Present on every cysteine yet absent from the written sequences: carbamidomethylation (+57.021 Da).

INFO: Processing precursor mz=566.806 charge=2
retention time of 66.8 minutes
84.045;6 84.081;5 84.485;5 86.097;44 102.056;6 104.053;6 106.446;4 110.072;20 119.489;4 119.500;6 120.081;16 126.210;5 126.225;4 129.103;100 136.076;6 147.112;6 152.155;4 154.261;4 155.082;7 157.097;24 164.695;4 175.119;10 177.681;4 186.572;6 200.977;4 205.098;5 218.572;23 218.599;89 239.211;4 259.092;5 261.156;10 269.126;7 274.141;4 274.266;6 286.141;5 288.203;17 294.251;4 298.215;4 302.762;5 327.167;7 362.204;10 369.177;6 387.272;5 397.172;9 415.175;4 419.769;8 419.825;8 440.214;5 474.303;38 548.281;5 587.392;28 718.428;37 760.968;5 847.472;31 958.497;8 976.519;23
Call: GVEEMLSVLR (prob. 0.99)
Molecular formula: C48H85N13O16S | Calculated mass: 1131.5958 Da | Matched intensity: 55% | Bonds covered: 8 of 9 | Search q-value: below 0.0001 | Precursor neutral mass: 1131.597 Da
Fragment matches:
m/z 84.045: E-H2O immonium
m/z 86.097: L/I immonium
m/z 102.056: E immonium
m/z 104.053: M immonium
m/z 129.103: a2
m/z 157.097: b2
m/z 175.119: y1
m/z 259.092: EE internal
m/z 286.141: b3
m/z 288.203: y2
m/z 387.272: y3
m/z 397.172: b4-H2O
m/z 474.303: y4
m/z 587.392: y5
m/z 718.428: y6
m/z 847.472: y7
m/z 958.497: b9
m/z 976.519: y8

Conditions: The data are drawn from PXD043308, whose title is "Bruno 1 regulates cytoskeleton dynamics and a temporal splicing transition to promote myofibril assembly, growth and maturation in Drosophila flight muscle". Organism(s): Drosophila melanogaster. The sample: material: flight muscle. Digestion was done with trypsin. Acquisition: HCD on Q Exactive HF.